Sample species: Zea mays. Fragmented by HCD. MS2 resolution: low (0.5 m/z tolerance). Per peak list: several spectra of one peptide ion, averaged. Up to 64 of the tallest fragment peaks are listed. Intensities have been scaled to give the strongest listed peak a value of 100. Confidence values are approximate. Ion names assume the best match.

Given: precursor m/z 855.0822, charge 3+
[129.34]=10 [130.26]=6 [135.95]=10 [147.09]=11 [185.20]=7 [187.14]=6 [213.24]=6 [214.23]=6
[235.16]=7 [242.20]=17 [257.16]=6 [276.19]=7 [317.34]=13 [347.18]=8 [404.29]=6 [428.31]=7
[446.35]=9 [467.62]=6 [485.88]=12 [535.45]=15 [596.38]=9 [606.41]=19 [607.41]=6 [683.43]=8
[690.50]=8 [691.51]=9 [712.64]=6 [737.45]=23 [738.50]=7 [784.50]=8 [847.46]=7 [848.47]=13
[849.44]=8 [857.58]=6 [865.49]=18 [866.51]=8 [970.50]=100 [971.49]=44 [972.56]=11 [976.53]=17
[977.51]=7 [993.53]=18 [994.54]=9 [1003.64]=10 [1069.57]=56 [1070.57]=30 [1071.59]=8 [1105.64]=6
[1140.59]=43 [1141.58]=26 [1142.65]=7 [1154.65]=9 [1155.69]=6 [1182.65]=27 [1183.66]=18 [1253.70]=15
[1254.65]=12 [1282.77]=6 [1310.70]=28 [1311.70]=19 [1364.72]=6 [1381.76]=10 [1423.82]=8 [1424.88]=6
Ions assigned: 147.09 [y1], 242.20 [y2-H2O], 317.34 [y3], 446.35 [y4], 485.88 [b8(2+)], 535.45 [b9(2+)], 596.38 [b4], 606.41 [y5], 607.41 [y5 13C], 683.43 [b5], 691.51 [y11(2+)], 712.64 [b12(2+)], 737.45 [y6], 738.50 [y6 13C], 784.50 [b6], 847.46 [y7-H2O], 848.47 [y7-NH3], 849.44 [y7-NH3 13C], 865.49 [y7], 866.51 [y7 13C], 970.50 [b8], 971.49 [b8 13C], 976.53 [y8-NH3], 977.51 [y8-NH3 13C], 993.53 [y8], 994.54 [y8 13C], 1069.57 [b9], 1070.57 [b9 13C], 1140.59 [y9], 1141.58 [y9 13C], 1182.65 [b10], 1183.66 [b10 13C], 1253.70 [y10], 1254.65 [y10 13C], 1310.70 [b11], 1311.70 [b11 13C], 1364.72 [y11-NH3], 1381.76 [y11], 1423.82 [b12], 1424.88 [b12 13C]
ID: REFYSTADVLQIFQQMC[Carbamidomethyl]EGLK (secure)
Elemental formula: C113H175N29O35S2 | Backbone bonds with an ion: 15 of 20